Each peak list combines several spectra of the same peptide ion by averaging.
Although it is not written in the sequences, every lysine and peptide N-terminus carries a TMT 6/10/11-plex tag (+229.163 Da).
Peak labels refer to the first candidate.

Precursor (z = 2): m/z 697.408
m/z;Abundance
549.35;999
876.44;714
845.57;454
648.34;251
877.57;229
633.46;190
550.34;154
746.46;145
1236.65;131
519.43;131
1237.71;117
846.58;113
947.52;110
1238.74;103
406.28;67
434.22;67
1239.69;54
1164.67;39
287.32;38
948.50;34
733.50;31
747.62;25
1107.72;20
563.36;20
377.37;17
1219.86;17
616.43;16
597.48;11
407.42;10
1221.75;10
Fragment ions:
633.46	y4+
746.46	y5+ +I
845.57	y6+ +V
287.32	b1+ +G
434.22	b2+ +F
549.35	b3+ +D
648.34	b4+ +V
876.44	b6+ +ID
947.52	b7+ +A
616.43	y4-NH3+
406.28	a2+
733.50	a5+
550.34	b3+ iso1
747.62	y5+ iso1
846.58	y6+ iso1
877.57	b6+ iso1
948.50	b7+ iso1
Best hit: GFDVIDAAK
Certainty: 99%
Other contenders: none
Calculated monoisotopic mass: 1392.8019 Da | Share of listed intensity explained: 84% | Cleavages seen: 7 of 8 | Protein: Peroxidase 1 (PER1, A5H8G4) | Location: 110-118 | Organism: Zea mays

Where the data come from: The origin of the sample is Zea mays. Precursor fragmentation: CID. Fragment masses are of low resolution, good to about 0.5 m/z.